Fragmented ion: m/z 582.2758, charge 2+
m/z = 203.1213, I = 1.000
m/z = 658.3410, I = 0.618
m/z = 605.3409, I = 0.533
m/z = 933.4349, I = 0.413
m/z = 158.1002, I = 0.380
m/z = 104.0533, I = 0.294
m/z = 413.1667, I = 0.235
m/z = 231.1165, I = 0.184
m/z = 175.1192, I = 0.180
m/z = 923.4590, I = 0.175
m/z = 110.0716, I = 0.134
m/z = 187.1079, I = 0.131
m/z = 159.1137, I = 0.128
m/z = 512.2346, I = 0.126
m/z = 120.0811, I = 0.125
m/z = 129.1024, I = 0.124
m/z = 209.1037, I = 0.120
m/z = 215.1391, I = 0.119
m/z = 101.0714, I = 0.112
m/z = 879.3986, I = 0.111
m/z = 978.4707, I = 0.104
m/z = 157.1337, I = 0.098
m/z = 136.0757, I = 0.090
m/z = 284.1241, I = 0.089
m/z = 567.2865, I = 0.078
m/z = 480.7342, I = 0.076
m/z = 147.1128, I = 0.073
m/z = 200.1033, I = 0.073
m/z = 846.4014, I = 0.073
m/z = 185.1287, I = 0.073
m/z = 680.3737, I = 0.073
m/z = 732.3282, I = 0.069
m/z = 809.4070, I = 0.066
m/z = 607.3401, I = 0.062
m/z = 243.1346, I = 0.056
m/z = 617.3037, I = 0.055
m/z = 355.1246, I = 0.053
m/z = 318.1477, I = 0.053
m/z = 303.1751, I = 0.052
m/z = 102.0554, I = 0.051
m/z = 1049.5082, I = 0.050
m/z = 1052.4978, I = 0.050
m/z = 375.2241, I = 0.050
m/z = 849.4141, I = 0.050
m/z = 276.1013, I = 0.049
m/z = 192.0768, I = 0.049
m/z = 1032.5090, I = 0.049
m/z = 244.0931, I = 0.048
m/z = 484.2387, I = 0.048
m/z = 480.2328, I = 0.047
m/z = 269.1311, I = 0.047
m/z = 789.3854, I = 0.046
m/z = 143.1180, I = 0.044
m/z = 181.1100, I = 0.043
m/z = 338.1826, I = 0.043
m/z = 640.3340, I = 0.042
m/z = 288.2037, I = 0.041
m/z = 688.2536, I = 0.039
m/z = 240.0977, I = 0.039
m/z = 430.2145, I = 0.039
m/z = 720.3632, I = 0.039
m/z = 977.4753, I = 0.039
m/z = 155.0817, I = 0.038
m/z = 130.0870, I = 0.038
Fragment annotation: {"102.0554": "immonium E", "104.0533": "immonium M", "129.1024": "y1-18", "130.0870": "y1-17", "147.1128": "y1", "203.1213": "a2", "231.1165": "b2", "276.1013": "int(SGM)", "284.1241": "int(PGE)", "318.1477": "b3", "375.2241": "y3", "413.1667": "int(PGEE)", "512.2346": "int(PGEEV)", "640.3340": "y6-18", "658.3410": "y6", "789.3854": "y7", "846.4014": "y8", "933.4349": "y9", "1032.5090": "y10"}
First choice: MVSGMPGEEVK (very strong)
Monoisotopic mass: 1162.5362 Da; Precursor error: +0.7 ppm; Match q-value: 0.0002

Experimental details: Proteins were digested with trypsin. Instrument: Q Exactive.